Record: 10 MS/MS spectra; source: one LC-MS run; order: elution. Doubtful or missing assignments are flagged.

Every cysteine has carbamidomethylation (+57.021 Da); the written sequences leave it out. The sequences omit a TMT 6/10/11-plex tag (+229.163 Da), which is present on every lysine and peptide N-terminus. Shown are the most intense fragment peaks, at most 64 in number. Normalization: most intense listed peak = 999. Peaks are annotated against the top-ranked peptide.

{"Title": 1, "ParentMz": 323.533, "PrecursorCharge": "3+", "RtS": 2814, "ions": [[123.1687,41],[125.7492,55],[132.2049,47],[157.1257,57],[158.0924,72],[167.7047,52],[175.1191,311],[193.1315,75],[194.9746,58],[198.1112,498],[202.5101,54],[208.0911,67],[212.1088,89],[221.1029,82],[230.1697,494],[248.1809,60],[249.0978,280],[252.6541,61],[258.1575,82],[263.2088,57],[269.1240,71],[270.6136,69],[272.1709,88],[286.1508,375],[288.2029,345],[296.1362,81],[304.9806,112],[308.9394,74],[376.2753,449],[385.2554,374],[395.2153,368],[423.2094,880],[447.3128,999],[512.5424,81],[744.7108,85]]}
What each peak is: no assignments
Best hit: unknown

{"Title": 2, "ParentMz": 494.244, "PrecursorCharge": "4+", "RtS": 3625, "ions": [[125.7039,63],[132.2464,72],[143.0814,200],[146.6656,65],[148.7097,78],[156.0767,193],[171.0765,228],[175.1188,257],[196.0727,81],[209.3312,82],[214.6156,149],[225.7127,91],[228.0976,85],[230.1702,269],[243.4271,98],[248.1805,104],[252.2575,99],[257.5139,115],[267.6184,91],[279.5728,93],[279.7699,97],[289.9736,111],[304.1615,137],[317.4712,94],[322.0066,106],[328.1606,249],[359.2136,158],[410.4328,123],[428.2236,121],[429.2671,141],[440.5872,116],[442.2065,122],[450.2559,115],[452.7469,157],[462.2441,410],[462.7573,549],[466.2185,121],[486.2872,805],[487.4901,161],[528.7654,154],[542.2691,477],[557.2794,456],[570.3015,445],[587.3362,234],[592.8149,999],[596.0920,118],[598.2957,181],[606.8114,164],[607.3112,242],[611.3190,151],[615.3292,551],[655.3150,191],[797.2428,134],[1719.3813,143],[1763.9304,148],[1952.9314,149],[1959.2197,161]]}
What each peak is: no assignments
Best hit: unknown

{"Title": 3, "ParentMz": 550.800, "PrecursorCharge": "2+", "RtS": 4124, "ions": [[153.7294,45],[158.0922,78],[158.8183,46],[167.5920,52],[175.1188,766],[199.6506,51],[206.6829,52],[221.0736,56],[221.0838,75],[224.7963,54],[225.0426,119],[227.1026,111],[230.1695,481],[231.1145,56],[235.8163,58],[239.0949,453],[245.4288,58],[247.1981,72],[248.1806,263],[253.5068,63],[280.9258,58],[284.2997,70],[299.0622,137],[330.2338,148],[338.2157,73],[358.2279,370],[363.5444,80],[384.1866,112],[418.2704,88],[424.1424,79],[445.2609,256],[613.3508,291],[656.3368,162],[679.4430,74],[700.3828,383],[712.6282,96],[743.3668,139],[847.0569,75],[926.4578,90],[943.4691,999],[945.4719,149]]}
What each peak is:
m/z 175.1188: y1
m/z 656.3368: y6
m/z 743.3668: y7
m/z 358.2279: b1
m/z 445.2609: b2
m/z 613.3508: b4
m/z 700.3828: b5
m/z 158.0922: y1-NH3
m/z 384.1866: y3-NH3
m/z 330.2338: a1
m/z 230.1695: intact tag
Best hit: QSPASPER
Conf.: 0.80
Could also be: nothing close

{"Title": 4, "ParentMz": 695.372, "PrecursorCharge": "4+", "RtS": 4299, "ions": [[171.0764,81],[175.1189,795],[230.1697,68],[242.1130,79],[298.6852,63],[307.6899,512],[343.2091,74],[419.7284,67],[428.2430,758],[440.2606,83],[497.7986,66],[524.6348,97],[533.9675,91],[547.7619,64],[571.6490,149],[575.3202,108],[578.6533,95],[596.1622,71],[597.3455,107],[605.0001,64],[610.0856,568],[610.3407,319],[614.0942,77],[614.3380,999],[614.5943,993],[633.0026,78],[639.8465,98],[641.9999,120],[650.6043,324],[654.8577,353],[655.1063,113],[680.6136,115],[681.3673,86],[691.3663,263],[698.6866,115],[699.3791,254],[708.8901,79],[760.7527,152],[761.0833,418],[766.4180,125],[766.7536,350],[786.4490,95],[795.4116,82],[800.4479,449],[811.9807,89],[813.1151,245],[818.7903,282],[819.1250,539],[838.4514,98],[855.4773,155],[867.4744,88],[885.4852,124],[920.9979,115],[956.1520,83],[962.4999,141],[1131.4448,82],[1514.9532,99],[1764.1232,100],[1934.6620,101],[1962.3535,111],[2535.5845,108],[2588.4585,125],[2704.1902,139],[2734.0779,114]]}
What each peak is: no assignments
Best hit: no peptide assigned

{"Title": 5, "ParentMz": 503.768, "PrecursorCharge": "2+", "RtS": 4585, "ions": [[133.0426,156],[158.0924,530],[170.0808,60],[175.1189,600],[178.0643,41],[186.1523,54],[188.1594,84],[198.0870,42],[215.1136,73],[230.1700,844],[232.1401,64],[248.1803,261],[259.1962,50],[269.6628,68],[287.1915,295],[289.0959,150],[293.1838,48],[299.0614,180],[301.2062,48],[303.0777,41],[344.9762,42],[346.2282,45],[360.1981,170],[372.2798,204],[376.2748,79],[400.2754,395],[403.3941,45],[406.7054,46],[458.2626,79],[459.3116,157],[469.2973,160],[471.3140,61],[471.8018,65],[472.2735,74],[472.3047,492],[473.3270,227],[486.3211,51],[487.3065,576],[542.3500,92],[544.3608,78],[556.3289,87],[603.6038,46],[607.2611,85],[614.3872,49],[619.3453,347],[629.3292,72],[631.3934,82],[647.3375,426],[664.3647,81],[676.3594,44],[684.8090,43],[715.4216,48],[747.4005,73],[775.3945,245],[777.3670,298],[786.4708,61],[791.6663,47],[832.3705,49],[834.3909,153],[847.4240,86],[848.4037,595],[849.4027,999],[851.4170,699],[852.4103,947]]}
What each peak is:
m/z 175.1189: y1
m/z 232.1401: y2
m/z 360.1981: y3
m/z 607.2611: y5
m/z 287.1915: b1
m/z 400.2754: b2
m/z 487.3065: b3
m/z 647.3375: b4
m/z 775.3945: b5
m/z 158.0924: y1-NH3
m/z 215.1136: y2-NH3
m/z 469.2973: b3-H2O
m/z 629.3292: b4-H2O
m/z 259.1962: a1
m/z 372.2798: a2
m/z 459.3116: a3
m/z 619.3453: a4
m/z 747.4005: a5
m/z 133.0426: Imm-C(cam)
m/z 230.1700: intact tag
Best hit: GLSCQGR
Conf.: 0.80
Could also be: nothing close

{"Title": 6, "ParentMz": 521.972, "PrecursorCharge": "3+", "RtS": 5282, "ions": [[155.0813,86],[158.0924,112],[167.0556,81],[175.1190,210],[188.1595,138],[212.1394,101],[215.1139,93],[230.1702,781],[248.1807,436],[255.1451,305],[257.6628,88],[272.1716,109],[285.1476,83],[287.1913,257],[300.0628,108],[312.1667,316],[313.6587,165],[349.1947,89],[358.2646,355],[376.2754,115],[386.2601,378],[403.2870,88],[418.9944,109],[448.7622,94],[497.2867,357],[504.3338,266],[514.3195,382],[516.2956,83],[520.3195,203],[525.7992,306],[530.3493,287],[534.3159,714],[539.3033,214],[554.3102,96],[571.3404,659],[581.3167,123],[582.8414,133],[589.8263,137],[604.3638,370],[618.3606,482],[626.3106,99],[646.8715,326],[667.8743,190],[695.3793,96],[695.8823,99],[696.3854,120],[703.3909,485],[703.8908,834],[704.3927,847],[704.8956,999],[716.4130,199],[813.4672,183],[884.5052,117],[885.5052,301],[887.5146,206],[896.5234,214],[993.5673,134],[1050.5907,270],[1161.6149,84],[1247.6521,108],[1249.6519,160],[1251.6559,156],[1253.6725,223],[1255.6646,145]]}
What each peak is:
m/z 175.1190: y1
m/z 582.8414: b8(2+)
m/z 618.3606: b9(2+)
m/z 158.0924: y1-NH3
m/z 215.1139: y2-NH3
m/z 312.1667: y3-NH3
m/z 516.2956: prec-NH3(3+)
m/z 230.1702: intact tag
Best hit: PGPPGKDGAPGR
Conf.: 0.40
Could also be: nothing close

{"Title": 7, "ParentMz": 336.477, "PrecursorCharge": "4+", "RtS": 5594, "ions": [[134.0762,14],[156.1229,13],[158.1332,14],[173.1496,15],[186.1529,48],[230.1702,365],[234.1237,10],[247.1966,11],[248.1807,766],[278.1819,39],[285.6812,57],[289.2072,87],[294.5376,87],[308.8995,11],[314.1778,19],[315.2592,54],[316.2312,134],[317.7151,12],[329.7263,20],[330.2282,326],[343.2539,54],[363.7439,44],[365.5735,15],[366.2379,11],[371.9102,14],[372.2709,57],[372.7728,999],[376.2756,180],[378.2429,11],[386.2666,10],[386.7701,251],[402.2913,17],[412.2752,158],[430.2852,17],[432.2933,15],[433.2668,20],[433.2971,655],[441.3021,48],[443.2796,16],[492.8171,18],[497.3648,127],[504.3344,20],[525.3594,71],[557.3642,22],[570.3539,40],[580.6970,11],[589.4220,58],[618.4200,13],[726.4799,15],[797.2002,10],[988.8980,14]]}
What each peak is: no assignments
Best hit: none found

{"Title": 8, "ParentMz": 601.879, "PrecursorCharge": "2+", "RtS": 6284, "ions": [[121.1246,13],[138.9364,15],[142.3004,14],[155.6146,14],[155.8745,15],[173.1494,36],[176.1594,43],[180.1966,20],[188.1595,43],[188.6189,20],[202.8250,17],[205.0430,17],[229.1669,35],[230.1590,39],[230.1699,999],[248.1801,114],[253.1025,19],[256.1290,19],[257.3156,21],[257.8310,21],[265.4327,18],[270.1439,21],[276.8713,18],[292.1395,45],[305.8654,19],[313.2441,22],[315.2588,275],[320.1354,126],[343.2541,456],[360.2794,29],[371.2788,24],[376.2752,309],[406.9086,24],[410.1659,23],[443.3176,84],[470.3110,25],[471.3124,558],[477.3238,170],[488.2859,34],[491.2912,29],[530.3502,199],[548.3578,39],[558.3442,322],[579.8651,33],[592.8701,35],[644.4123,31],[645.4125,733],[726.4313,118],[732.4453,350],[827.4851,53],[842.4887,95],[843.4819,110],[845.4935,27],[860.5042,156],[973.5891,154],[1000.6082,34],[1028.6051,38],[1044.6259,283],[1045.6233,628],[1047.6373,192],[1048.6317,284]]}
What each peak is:
m/z 376.2752: y1
m/z 477.3238: y2
m/z 548.3578: y3
m/z 645.4125: y4
m/z 732.4453: y5
m/z 860.5042: y6
m/z 343.2541: b1
m/z 471.3124: b2
m/z 558.3442: b3
m/z 726.4313: b5
m/z 827.4851: b6
m/z 842.4887: y6-H2O
m/z 843.4819: y6-NH3
m/z 315.2588: a1
m/z 443.3176: a2
m/z 530.3502: a3
m/z 592.8701: prec-H2O(2+)
m/z 256.1290: internal-SPA
m/z 270.1439: internal-PAT
m/z 230.1699: intact tag
Best hit: LQSPATK
Conf.: 0.90
Could also be: nothing close
PTMs: only the fixed ones | Matched intensity: 66%

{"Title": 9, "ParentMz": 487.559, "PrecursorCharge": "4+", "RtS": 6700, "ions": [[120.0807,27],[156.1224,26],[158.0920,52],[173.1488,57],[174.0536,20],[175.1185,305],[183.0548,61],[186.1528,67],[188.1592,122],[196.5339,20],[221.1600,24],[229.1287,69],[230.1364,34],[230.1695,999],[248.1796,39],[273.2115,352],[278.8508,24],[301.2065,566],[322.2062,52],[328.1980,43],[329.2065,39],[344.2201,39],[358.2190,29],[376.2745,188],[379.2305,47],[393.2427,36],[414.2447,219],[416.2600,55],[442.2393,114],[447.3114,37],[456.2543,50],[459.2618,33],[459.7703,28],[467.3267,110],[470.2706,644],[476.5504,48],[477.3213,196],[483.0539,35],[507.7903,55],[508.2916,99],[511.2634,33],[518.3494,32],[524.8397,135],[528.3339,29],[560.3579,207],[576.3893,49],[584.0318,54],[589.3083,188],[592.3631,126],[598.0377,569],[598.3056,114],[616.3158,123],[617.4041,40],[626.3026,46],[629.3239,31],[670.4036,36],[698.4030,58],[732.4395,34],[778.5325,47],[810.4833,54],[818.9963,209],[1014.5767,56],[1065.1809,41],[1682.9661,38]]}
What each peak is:
m/z 376.2745: y1
m/z 477.3213: y2
m/z 576.3893: y3
m/z 467.3267: y4(2+)
m/z 524.8397: y5(2+)
m/z 560.3579: y6(2+)
m/z 358.2190: b4(2+)
m/z 1014.5767: b7
m/z 507.7903: b7(2+)
m/z 698.4030: b4-NH3
m/z 483.0539: prec-H2O(4+)
m/z 230.1695: intact tag
Best hit: VRTELADKVTK
Conf.: 0.95
Could also be: nothing close
PTMs: only the fixed ones | Matched intensity: 29%

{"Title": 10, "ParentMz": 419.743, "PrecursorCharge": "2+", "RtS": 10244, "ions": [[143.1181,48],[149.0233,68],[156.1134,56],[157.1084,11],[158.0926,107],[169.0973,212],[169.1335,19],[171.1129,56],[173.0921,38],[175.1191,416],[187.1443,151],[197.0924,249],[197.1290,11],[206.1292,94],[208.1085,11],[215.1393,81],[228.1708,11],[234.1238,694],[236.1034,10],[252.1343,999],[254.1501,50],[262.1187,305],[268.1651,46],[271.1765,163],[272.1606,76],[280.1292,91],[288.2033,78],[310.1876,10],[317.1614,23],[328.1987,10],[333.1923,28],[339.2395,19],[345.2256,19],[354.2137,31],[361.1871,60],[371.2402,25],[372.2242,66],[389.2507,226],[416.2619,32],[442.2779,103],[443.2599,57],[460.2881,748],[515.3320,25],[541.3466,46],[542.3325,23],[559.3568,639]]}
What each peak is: no assignments
Best hit: not identified

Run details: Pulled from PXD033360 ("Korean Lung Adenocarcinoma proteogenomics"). The sample comes from Homo sapiens. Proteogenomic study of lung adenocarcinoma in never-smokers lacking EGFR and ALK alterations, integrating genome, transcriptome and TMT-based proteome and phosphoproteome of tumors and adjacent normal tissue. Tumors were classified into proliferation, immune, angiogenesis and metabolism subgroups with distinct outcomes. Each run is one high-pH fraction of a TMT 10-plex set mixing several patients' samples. Experimental condition: material: lung tissue; clinical group: never-smoker lung adenocarcinoma without EGFR or ALK alteration; extract: tryptic peptides, high-pH reversed-phase fraction, global proteome; fraction: 13. The protease used was trypsin. The peptide ions were fragmented by HCD; the mass spectrometer was Q Exactive.